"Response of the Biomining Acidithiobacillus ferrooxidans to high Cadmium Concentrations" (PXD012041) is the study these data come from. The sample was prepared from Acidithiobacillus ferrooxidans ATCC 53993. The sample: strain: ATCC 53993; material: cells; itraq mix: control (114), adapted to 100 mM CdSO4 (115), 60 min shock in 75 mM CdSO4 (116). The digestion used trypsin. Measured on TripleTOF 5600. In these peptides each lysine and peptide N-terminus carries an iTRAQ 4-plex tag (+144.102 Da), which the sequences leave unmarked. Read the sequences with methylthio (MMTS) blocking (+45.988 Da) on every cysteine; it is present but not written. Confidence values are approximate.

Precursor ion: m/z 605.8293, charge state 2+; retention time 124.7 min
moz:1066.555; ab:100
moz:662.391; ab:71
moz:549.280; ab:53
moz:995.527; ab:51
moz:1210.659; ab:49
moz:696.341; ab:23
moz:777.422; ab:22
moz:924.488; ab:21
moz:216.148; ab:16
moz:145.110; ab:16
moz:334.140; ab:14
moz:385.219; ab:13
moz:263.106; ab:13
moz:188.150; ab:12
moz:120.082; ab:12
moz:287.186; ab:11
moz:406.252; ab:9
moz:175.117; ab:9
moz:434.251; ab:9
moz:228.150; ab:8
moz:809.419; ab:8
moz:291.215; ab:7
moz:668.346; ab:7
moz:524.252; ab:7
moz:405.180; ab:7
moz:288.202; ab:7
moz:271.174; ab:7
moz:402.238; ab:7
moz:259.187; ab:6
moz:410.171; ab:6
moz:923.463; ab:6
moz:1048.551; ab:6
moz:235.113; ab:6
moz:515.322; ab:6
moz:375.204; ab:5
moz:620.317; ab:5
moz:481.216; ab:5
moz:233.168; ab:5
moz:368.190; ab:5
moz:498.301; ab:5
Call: AAFDFLNLR
Estimated confidence: very high
Runners-up: nothing close
Mods: only the fixed ones | Theoretical neutral mass: 1209.6628 Da | Mass error: -15.5 ppm | Matched intensity: 70% | Organism: Acidithiobacillus ferrooxidans | Measured neutral mass: 1209.644 Da
Marked peaks:
m/z 175.117: y1 +R
m/z 288.202: y2 +L
m/z 402.238: y3 +N
m/z 515.322: y4 +L
m/z 662.391: y5 +F
m/z 777.422: y6 +D
m/z 924.488: y7 +F
m/z 995.527: y8 +A
m/z 216.148: b1 +A
m/z 287.186: b2 +A
m/z 434.251: b3 +F
m/z 549.280: b4 +D
m/z 696.341: b5 +F
m/z 809.419: b6 +L
m/z 923.463: b7 +N
m/z 271.174: y2-NH3
m/z 385.219: y3-NH3
m/z 498.301: y4-NH3
m/z 188.150: a1
m/z 259.187: a2
m/z 406.252: a3
m/z 668.346: a5
m/z 1210.659: parent
m/z 334.140: int(AFD)
m/z 410.171: int(FDF)
m/z 120.082: imm. F